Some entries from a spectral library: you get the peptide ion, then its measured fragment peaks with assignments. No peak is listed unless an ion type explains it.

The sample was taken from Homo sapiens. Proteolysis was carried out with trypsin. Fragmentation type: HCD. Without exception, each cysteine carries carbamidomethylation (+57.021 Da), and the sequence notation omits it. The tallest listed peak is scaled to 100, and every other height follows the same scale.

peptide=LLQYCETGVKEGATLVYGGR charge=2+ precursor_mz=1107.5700
101.071:53 imm Q
133.043:19 imm C(cam)
136.076:35 imm Y
158.092:15 y_1-NH3
175.119:41 y_1
199.181:58 a_2
227.176:35 b_2
242.150:27 internal LQ
264.134:15 internal QY-CO
289.162:32 y_3
290.080:19 internal CE
292.130:16 internal QY
324.102:16 internal YC
355.234:50 b_3
435.195:11 y_4-NH3
452.223:55 y_4
551.296:24 y_5
616.347:15 y_12-H2O++
664.379:17 y_6
765.430:28 y_7
836.462:7 y_8
893.483:90 y_9
930.445:15 y_17++
985.966:18 y_18-NH3++
1022.524:80 y_10
1150.620:100 y_11
1306.723:49 y_13
1407.755:37 y_14
1536.805:9 y_15
1696.813:17 y_16
Confidence in the match: secure, 99%

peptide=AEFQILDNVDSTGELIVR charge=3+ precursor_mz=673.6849
101.071:17 imm Q
102.055:11 imm E
120.081:72 imm F
173.092:32 a_2
175.119:17 y_1
201.086:41 b_2
274.185:14 y_2
276.134:47 internal FQ
329.143:10 internal DNV
387.268:9 y_3
476.212:15 b_4
500.354:43 y_4
589.300:20 b_5
629.405:12 y_5
686.420:86 y_6
787.463:34 y_7
874.489:55 y_8
931.443:13 b_8
989.520:100 y_9
Confidence in the match: secure, 98%

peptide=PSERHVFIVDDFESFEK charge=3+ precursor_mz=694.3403
102.054:16 imm E
110.071:35 imm H
120.080:83 imm F
129.102:28 y_1-H2O
130.086:22 y_1-NH3
147.113:40 y_1
215.102:7 internal VD
233.164:18 internal FI-CO
235.107:6 internal SF
258.144:11 y_2-H2O
261.160:13 internal FI
276.155:13 y_2
277.119:12 internal FE
423.223:21 y_3
510.255:38 y_4
590.273:9 b_5-NH3
607.294:62 b_5
639.299:17 y_5
706.356:43 b_6
786.365:24 y_6
853.430:58 b_7
901.391:27 y_7
1016.417:100 y_8
1097.478:7 y_9-H2O
1115.483:100 y_9
1228.573:35 y_10
1375.651:19 y_11
Confidence in the match: secure, 99%